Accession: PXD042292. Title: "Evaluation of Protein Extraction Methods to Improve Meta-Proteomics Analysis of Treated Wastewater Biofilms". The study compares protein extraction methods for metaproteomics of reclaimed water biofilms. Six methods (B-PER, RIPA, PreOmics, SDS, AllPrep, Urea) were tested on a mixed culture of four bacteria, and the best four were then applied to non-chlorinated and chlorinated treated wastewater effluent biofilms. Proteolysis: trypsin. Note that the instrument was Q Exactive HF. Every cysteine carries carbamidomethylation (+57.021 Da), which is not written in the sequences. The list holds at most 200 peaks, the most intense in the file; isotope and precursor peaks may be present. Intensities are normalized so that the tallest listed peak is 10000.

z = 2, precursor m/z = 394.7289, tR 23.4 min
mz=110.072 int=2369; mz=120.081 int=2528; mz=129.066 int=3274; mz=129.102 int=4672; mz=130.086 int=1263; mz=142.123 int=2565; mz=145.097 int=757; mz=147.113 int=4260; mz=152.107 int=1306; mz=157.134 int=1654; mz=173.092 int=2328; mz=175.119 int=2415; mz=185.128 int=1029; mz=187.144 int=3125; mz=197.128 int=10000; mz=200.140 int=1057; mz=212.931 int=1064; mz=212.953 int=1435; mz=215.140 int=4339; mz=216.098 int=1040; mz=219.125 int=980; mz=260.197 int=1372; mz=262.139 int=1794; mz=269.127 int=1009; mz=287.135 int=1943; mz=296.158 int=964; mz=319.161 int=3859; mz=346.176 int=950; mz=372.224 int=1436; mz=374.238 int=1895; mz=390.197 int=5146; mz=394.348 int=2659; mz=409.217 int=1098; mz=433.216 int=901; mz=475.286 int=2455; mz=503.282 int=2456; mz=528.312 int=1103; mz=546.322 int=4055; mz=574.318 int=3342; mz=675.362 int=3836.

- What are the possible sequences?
  ITALAGDK
Confidence: 99%

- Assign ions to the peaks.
  129.066: int. AG, 129.102: y1-H2O, 130.086: y1-NH3, 145.097: int. TA-CO, 147.113: y1, 157.134: int. AL-CO, 173.092: int. TA, 185.128: int. AL, 187.144: a2, 197.128: b2-H2O, 215.140: b2, 262.139: y2, 319.161: y3, 390.197: y4, 503.282: y5, 574.318: y6, 675.362: y7

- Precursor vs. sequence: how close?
  Error in ppm: -0.9 (calculated m/z 394.7293).

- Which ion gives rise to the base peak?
  The identity of the m/z 197.128 peak is b2-H2O: the first 2 residues (IT), charge 1+ after loss of water.